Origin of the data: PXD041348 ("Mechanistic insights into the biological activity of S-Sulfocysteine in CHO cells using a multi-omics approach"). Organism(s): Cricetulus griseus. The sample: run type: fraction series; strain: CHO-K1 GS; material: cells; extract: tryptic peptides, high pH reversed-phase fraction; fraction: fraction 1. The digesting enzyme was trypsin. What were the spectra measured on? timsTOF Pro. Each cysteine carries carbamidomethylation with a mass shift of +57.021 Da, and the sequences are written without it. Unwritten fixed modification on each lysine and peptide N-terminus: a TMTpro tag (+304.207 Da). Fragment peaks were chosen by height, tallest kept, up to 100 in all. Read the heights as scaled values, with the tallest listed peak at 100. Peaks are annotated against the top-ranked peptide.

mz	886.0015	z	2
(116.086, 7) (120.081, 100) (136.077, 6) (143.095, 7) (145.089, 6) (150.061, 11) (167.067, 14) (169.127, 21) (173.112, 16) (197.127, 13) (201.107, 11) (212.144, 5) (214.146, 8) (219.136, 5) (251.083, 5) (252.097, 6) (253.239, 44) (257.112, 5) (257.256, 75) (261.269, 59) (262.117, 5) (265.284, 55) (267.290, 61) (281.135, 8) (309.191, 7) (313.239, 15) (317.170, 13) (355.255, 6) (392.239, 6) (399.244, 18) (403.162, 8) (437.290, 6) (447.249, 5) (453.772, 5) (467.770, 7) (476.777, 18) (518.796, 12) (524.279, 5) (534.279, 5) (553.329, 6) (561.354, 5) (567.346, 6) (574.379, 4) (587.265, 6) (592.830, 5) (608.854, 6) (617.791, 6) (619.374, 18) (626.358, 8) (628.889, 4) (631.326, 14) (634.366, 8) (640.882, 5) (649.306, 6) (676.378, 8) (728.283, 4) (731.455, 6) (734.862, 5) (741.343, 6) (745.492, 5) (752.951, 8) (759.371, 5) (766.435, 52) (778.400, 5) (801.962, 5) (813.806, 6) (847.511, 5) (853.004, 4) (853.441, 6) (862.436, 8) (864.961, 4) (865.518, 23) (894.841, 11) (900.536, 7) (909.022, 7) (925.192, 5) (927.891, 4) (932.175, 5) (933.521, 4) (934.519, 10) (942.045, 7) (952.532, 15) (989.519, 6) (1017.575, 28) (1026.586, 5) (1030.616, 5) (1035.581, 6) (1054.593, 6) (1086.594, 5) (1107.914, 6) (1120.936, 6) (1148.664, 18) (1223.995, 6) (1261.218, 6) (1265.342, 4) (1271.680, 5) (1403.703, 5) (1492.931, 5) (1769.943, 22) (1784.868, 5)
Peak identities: y(1) at 150.061 | b(1) at 392.239 | b(3) at 619.374 | b(4) at 766.435 | b(5) at 865.518 | b(6) at 952.532 | b(5)-H2O at 847.511 | b(6)-H2O at 934.519 | b(7)-H2O at 1035.581 | b(8)-H2O at 1148.664 | Imm-F at 120.081
Best match: SLNFVSTLLQITM (99%)
Chemical formula: C74[13C]7H136N16[15N]2O23S
Theoretical neutral mass: 1769.9922 Da
Share of listed intensity explained: 22%
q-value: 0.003
Measured neutral mass: 1769.988 Da
Cleavage: one end was not made by the enzyme